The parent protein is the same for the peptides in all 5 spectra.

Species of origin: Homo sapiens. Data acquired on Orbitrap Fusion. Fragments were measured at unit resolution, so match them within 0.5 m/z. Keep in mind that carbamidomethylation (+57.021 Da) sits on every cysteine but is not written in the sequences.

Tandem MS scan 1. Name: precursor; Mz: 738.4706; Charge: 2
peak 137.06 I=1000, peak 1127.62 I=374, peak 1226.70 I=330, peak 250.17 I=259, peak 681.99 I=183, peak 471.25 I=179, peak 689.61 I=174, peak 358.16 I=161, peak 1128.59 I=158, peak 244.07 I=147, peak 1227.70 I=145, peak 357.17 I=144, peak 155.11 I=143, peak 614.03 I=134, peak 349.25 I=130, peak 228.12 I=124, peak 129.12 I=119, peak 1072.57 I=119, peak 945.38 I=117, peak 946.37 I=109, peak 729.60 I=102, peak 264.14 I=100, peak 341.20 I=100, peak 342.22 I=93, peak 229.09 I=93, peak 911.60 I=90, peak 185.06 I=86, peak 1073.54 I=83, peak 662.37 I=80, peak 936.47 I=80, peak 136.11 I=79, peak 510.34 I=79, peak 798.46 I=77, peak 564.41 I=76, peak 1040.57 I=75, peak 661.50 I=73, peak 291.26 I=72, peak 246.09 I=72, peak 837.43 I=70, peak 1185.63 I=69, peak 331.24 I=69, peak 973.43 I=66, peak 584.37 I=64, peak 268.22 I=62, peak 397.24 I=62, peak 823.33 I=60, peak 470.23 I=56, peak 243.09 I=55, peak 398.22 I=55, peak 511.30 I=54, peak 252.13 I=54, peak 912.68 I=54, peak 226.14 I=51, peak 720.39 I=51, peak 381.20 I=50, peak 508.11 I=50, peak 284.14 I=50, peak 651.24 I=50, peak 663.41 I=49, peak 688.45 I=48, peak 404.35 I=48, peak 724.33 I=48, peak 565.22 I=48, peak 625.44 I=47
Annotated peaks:
y1	155.11
y2	291.26
y3	404.35
y5	662.37
y6	798.46
y7	911.60
y8	1040.57
y9	1127.62
y9++	564.41
y10	1226.70
y10++	614.03
y11++	681.99
b2	250.17
b3	349.25
b9	1072.57
b10	1185.63
y1-H2O	137.06
b3-H2O	331.24
prec-H2O++	729.60
y7 13C	912.68
b9 13C	1073.54
y9 13C	1128.59
y10 13C	1227.70
ID: LK[+8.0142]VSELK[+8.0142]EELK[+8.0142]K[+8.0142] 99%

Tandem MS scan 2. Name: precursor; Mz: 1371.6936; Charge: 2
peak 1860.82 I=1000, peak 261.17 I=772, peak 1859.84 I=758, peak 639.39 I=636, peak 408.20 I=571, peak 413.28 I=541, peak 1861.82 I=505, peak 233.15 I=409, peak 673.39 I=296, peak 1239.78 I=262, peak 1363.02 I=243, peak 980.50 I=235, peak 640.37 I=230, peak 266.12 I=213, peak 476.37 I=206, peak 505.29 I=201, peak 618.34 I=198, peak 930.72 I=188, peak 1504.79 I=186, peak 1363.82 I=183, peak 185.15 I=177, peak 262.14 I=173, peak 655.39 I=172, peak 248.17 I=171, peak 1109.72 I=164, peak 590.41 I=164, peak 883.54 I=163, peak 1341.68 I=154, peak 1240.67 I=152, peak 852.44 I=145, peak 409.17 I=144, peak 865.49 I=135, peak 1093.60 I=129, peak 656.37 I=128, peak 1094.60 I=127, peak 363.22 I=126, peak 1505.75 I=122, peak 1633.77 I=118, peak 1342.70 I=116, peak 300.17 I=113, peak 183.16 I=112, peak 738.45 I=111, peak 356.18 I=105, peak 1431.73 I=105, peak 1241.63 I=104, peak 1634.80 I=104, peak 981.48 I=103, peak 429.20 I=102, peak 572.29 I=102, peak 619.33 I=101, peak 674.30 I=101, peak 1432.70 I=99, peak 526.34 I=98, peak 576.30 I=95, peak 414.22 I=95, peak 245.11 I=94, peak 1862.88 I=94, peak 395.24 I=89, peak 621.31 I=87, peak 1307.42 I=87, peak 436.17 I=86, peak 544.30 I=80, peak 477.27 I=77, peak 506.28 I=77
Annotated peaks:
y1	185.15
y2	300.17
y3	429.20
y5	639.39
y6	738.45
y7	852.44
y9	1093.60
y10	1240.67
y11	1341.68
y12	1504.79
y13	1633.77
y15	1859.84
y15++	930.72
y21++	1307.42
b2	266.12
b3	363.22
b4	526.34
b5	673.39
b7	883.54
b9	1109.72
y5-H2O	621.31
b2-H2O	248.17
b5-H2O	655.39
b7-H2O	865.49
y8 or b8	980.50
prec-H2O++	1363.02
y5 13C	640.37
b5 13C	674.30
y10 13C	1241.63
y11 13C	1342.70
y12 13C	1505.75
y13 13C	1634.80
y15 13C	1860.82
ID: EK[+8.0142]PYFPIPEEYTFIQNVPLEDR[+10.0083] 99%

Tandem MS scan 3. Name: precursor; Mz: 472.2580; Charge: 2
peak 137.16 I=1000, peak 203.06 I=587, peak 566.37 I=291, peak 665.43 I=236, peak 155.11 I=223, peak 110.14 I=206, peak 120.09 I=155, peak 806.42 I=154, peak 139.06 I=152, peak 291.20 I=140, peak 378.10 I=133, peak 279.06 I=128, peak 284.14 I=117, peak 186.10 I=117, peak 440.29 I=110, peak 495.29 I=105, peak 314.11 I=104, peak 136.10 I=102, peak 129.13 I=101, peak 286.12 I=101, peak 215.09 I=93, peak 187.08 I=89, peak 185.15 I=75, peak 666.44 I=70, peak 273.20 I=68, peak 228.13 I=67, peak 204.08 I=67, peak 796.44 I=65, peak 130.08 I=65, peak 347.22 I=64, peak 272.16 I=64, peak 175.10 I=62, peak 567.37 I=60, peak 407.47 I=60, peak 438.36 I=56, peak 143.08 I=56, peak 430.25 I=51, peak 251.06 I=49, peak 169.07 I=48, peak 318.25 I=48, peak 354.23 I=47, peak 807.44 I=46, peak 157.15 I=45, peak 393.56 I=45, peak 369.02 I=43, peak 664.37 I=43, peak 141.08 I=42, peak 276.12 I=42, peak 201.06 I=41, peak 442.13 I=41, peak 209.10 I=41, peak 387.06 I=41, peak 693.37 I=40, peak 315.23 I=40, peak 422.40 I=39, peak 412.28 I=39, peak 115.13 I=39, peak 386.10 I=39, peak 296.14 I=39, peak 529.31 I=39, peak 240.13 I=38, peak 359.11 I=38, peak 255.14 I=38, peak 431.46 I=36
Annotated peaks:
y1	155.11
y2	291.20
y3	438.36
y4	495.29
y5	566.37
y5++	284.14
y6	665.43
y7	796.44
b2	279.06
b3	378.10
y1-H2O	137.16
y2-H2O	273.20
a2	251.06
imm. F	120.09
y5 13C	567.37
y6 13C	666.44
ID: M[+15.9949]MVAGFK[+8.0142]K[+8.0142] 95%

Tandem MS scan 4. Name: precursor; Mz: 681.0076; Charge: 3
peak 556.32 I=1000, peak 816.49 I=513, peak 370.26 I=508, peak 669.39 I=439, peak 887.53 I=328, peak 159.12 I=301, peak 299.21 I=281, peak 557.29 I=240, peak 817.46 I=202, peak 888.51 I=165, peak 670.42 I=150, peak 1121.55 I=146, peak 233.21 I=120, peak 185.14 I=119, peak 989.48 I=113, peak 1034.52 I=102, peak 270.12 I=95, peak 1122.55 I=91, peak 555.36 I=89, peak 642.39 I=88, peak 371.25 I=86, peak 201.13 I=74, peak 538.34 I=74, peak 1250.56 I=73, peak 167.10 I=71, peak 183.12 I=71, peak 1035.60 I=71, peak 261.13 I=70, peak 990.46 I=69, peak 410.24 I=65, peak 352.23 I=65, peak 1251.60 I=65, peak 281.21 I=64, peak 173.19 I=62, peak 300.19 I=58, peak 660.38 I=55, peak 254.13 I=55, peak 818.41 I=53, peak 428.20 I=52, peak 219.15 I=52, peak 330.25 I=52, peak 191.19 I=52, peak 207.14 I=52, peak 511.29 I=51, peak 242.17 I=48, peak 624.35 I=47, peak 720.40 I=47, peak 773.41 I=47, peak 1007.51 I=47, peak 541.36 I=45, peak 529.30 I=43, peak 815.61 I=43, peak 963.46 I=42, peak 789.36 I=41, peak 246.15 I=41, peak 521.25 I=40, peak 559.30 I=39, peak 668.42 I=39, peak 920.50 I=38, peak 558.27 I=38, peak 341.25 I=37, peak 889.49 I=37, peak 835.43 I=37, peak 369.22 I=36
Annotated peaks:
y1	185.14
y2	242.17
y3	299.21
y4	370.26
y5	556.32
y6	669.39
y7	816.49
y8	887.53
y9	1034.52
y10	1121.55
y11	1250.56
b2	201.13
b6	559.30
b7	660.38
b9	920.50
b10	1007.51
y1-H2O	167.10
y3-H2O	281.21
y4-H2O	352.23
y5-H2O	538.34
b2-H2O	183.12
b3-H2O	254.13
b4-H2O	341.25
b5-H2O	428.20
b6-H2O	541.36
b7-H2O	642.39
b8-H2O	773.41
b10-H2O	989.48
a2	173.19
imm. W	159.12
y4 13C	371.25
y5 13C	557.29
y6 13C	670.42
y7 13C	817.46
y8 13C	888.51
b10-H2O 13C	990.46
y9 13C	1035.60
y10 13C	1122.55
y11 13C	1251.60
ID: LSASSLTMESFAFLWAGGR[+10.0083] 99%

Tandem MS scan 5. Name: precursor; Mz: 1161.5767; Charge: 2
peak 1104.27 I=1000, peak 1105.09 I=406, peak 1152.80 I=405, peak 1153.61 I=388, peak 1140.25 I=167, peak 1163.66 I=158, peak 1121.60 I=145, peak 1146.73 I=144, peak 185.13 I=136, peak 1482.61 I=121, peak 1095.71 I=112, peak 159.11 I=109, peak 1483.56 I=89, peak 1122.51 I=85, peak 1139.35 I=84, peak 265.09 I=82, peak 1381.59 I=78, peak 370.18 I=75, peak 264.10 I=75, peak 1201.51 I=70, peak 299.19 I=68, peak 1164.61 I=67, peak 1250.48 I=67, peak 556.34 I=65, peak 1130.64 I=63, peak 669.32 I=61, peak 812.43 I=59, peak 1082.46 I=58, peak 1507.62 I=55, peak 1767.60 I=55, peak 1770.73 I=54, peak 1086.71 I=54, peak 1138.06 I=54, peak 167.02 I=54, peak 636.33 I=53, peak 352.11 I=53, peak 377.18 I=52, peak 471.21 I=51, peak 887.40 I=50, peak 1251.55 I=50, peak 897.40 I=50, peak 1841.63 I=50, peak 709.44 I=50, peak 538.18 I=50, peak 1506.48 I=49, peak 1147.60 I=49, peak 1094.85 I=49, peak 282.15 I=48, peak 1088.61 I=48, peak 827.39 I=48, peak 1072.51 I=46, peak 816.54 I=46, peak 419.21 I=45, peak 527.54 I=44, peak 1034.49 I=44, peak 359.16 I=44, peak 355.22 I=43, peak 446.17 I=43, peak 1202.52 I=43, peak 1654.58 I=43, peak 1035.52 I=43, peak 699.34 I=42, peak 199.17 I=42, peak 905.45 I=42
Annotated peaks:
y1	185.13
y3	299.19
y4	370.18
y5	556.34
y6	669.32
y7	816.54
y8	887.40
y9	1034.49
y10	1121.60
y11	1250.48
y12	1381.59
y13	1482.61
y20++	1104.27
b10	1072.51
b11	1201.51
b15++	827.39
y1-H2O	167.02
y4-H2O	352.11
y5-H2O	538.18
b2-H2O	264.10
b2-NH3	265.09
b3-H2O	377.18
a7	699.34
a8	812.43
prec-H2O++	1152.80
imm. W	159.11
y10 13C	1122.51
b11 13C	1202.52
y11 13C	1251.55
y13 13C	1483.56
ID: DR[+10.0083]LSASSLTMESFAFLWAGGR[+10.0083] 99%

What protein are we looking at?
Heterogeneous nuclear ribonucleoprotein U (HNRNPU, Q00839).

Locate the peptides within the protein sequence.
LKVSELKEELKK (11-22), DRLSASSLTMESFAFLWAGGR (304-324), LSASSLTMESFAFLWAGGR (306-324), EKPYFPIPEEYTFIQNVPLEDR (463-484), MMVAGFKK (537-544).

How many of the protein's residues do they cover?
Coverage by residue: 63 of 825 (8%).